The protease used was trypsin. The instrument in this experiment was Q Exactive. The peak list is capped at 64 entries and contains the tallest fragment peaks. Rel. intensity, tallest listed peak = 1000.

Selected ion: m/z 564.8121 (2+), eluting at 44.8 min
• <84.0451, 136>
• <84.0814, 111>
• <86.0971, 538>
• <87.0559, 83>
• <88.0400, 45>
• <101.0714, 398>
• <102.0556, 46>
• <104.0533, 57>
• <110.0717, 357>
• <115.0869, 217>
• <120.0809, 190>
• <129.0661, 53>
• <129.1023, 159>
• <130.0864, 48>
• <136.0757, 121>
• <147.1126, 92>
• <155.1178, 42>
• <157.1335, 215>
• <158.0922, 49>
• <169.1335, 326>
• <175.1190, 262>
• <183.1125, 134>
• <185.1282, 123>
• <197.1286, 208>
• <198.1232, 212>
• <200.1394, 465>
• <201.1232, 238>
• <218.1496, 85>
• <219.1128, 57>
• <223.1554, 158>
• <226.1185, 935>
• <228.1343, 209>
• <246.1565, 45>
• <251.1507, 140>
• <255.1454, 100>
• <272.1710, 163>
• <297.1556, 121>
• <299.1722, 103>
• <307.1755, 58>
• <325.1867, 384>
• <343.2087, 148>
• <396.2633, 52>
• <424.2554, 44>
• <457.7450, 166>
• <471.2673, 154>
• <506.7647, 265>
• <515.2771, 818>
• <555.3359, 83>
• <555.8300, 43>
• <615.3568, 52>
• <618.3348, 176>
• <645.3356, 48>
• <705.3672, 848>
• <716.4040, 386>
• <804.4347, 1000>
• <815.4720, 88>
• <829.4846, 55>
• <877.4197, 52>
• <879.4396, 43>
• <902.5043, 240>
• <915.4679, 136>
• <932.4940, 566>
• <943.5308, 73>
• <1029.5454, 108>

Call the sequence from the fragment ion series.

For precursor m/z 564.8121 and charge 2+: neutral mass 1127.610 Da.

Reading the y ions from the C-terminus, with water plus a proton (19.018) as the start:
y1 175.1190: +156.1012 = R
y2 272.1710: +97.0520 = P
y3 343.2087: +71.0377 = A
y4 471.2673: +128.0586 = Q
y5 618.3348: +147.0675 = F
y6 705.3672: +87.0324 = S
y7 804.4347: +99.0675 = V
y8 932.4940: +128.0593 = Q
y9 1029.5454: +97.0514 = P
Delta mass, final y ion to intact peptide (MH+): 99.07 = V

The b series is read from the N-terminus and starts from a proton (1.007):
b2 197.1286: +196.1213 = a gap (could be P + V, in either order)
b3 325.1867: +128.0581 = Q
b4 424.2554: +99.0687 = V

The matched peptide reads VPQVSFQAPR and has a calculated mass of 1127.609 Da.

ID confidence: 0.99
Identified fragments: {"804.43": "y7", "226.12": "internal-PQ", "705.37": "y6", "515.28": "y9++", "932.49": "y8", "200.14": "internal-QV-CO", "101.07": "imm. Q", "325.19": "b3", "169.13": "a2", "506.76": "y9-NH3++", "175.12": "y1", "198.12": "internal-PQ-CO", "228.13": "internal-QV", "197.13": "b2", "120.08": "imm. F", "618.33": "y5", "457.75": "y8-H2O++", "272.17": "y2", "471.27": "y4", "343.21": "y3", "84.05": "imm. Q-NH3", "915.47": "y8-NH3", "297.16": "internal-QAP", "1029.55": "y9", "255.15": "y2-NH3", "307.18": "b3-H2O", "396.26": "a4", "158.09": "y1-NH3", "424.26": "b4"}
Probably mixed in: ALNITQQIAR (2+), giving b2 185.13, y2 246.16, b3 299.17, y5 615.36, y6 716.40, y7 829.48, y8 943.53